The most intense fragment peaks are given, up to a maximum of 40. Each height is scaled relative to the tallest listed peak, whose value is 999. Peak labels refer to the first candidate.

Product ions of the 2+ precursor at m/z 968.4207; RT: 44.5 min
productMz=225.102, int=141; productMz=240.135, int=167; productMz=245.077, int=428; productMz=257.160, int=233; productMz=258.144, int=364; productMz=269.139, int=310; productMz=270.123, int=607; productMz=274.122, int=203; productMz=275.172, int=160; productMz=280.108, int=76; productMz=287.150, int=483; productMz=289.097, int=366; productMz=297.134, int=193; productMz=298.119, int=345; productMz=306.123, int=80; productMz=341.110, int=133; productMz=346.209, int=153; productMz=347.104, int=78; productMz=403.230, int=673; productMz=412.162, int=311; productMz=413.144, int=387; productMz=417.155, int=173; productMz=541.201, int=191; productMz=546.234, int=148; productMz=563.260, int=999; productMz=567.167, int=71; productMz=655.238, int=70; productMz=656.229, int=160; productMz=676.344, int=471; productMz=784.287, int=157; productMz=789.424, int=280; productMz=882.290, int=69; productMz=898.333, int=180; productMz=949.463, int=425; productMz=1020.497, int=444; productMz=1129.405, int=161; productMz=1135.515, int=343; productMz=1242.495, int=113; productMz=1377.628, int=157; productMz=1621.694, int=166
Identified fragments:
275.17  y2
346.21  y3
403.23  y4
563.26  y5
676.34  y6
789.42  y7
949.46  y8
1020.50  y9
1135.52  y10
1377.63  y12
1621.69  y14
257.16  y2-H2O
258.14  y2-NH3
546.23  y5-NH3
297.13  b2-H2O
298.12  b2-NH3
412.16  b3-H2O
413.14  b3-NH3
541.20  b4-H2O
656.23  b5-NH3
784.29  b6-NH3
898.33  b7-H2O
1129.41  b9-H2O
1242.50  b10-H2O
287.15  a2
245.08  int DE
274.12  int C[+57.0215]L
289.10  int C[+57.0215]GA
347.10  int DAC[+57.0215]
417.16  int C[+57.0215]GAQ
Peptide: QWDENQDAC[+57.0215]LLC[+57.0215]GAQK - almost certain, 99%
Modifications: carbamidomethylation on C9 and carbamidomethylation on C12; Molecular formula: C79H122N24O29S2; Monoisotopic mass: 1934.8251 Da; Precursor error: +0.9 ppm; Intensity explained: 84%; Cleavages seen: 11 of 15

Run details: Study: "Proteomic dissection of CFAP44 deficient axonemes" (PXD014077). Sample species: Leishmania mexicana MHOM/GT/2001/U1103. Recorded for this sample: strain: MHOM/GT/2001/U1103 Cas9 T7; material: flagellar skeletons (axonemes) of promastigotes; genotype: parental (Cas9 T7); extract: detergent- and salt-insoluble flagellar skeleton fraction. Digest: trypsin. Setup: Q Exactive, HCD.